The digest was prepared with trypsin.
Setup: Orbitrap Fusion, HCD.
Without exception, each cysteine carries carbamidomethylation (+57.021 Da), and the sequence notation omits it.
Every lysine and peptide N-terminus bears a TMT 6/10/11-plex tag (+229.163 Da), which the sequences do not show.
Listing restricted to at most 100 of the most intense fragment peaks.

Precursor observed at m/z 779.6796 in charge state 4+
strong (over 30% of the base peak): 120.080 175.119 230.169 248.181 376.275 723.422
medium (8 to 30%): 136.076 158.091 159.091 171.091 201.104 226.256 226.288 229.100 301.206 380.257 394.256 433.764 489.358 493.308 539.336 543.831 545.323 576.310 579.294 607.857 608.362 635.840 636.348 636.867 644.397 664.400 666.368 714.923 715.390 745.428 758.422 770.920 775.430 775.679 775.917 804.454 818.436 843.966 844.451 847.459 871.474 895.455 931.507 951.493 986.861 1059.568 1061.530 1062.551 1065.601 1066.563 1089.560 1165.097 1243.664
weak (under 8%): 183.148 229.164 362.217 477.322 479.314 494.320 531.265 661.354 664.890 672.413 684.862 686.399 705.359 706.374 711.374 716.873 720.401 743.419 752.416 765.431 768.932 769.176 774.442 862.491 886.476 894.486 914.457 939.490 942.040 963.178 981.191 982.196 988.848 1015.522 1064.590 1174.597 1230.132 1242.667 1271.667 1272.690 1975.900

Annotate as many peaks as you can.
175.119: y1 +R, 576.310: y6, 705.359: y7 +E, 818.436: y8 +L, 931.507: y9 +L, 1059.568: y10 +Q, 1174.597: y11 +D, 715.390: y13^2 +VR, 951.493: y17^2, 1015.522: y18^2 +Q, 1165.097: y21^2 +PTT, 301.206: b1 +A, 394.256: b3^2 +KE, 493.308: b5^2 +PT, 543.831: b6^2 +T, 607.857: b7^2 +Q, 664.400: b8^2 +I, 714.923: b9^2 +T, 843.966: b11^2 +EE, 804.454: b17^3, 847.459: b18^3 +E, 981.191: b23^3, 158.091: y1-17, 579.294: y11-17^2, 706.374: y13-18^2, 770.920: b10-17^2, 775.430: p-17^4, 230.169: whole tag, 608.362: b7^2+i, 775.679: p-17^4+i

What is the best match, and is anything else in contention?
* AKEPTTQITEEVRDQLLEASAATR (near certain, 99%)

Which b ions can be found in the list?
b1, b3, b5, b6, b7, b8, b9, b11, b17, b18 and b23.

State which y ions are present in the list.
y1, y6, y7, y8, y9, y10, y11, y13, y17, y18 and y21.